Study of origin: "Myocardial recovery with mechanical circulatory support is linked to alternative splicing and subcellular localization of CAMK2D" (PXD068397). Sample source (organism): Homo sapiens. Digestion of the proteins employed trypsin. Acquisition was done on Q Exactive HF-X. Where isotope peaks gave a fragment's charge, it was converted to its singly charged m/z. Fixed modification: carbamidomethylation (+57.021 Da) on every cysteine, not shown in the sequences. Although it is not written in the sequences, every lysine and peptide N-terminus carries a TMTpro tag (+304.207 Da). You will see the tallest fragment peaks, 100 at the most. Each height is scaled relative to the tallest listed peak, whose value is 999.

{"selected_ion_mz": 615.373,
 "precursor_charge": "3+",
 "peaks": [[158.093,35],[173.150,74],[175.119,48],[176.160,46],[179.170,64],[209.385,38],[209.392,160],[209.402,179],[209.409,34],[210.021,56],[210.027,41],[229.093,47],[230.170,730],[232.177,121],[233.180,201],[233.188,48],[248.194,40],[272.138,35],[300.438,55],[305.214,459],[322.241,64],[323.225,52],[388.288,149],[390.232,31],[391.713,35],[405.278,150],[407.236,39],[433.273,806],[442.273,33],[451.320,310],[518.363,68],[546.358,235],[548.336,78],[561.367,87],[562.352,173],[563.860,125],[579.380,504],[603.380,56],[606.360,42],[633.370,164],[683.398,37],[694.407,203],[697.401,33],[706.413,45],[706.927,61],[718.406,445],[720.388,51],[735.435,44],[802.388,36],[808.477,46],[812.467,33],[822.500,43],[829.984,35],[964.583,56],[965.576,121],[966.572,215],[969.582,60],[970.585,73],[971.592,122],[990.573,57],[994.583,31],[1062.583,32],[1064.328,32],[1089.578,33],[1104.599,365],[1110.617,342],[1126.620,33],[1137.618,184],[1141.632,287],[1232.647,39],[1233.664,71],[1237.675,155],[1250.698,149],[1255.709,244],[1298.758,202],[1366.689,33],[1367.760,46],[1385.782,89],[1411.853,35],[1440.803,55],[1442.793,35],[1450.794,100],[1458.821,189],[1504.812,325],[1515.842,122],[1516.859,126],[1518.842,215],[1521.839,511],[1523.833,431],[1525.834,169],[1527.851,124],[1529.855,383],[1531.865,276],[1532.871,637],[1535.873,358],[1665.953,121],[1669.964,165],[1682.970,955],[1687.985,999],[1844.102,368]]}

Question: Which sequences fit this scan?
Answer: QIGDKDQK [0.99]

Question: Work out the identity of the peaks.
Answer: 305.214: tag ion; 405.278: a(1); 433.273: b(1); 451.320: y(1); 518.363: a(2); 546.358: b(2); 561.367: y(2)-H2O; 562.352: y(2)-NH3; 563.860: y(4)^2; 579.380: y(2); 603.380: b(3); 633.370: b(6)^2; 694.407: y(3); 697.401: b(7)^2; 718.406: b(4); 720.388: internal GDKD; 1298.758: y(6); 1411.853: y(7); 1844.102: p

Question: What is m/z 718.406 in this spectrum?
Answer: m/z 718.406 corresponds to b(4), i.e. the first 4 residues (QIGD), charge 1+.

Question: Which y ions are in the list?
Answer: y1, y2, y3, y4, y6 and y7.

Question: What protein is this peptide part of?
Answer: Early endosome antigen 1 (EEA1, Q15075), residues 517 to 524.